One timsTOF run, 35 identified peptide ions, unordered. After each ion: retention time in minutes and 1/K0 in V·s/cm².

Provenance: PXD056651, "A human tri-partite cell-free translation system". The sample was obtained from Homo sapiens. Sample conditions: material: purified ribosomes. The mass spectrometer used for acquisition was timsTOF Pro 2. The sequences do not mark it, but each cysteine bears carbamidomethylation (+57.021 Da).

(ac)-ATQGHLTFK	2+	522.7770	40.2	0.854
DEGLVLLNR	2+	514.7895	75.7	0.841
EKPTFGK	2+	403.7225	10.7	0.732
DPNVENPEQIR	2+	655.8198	37.2	0.914
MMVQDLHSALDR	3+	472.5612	54.6	0.770
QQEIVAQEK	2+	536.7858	16.8	0.865
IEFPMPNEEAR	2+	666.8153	67.0	0.926
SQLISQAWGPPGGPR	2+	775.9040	66.4	0.999
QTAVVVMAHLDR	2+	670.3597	51.2	1.002
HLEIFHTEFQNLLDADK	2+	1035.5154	85.9	1.201
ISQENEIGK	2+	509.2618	16.0	0.821
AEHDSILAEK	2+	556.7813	19.9	0.866
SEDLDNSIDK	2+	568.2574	24.8	0.871
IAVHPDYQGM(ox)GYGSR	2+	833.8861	33.2	1.039
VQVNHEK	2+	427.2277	8.8	0.753
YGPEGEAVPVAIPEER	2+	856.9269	68.9	1.050
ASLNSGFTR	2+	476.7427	29.0	0.797
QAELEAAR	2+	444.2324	15.9	0.804
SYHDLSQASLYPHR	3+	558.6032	39.4	0.873
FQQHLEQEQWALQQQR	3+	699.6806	50.9	0.917
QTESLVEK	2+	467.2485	18.0	0.819
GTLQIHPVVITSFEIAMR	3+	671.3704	97.0	0.878
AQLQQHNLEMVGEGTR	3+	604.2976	39.5	0.829
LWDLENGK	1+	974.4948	76.7	1.161
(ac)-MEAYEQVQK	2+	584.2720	54.7	0.906
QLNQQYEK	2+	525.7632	13.2	0.857
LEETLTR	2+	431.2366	24.7	0.794
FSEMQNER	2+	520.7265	17.6	0.829
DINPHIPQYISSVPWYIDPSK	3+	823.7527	102.9	0.931
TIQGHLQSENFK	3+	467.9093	28.8	0.792
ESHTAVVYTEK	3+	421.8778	17.4	0.717
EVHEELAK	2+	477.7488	11.8	0.851
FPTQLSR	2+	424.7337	35.9	0.772
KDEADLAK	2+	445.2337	9.4	0.779
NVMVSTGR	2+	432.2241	19.8	0.775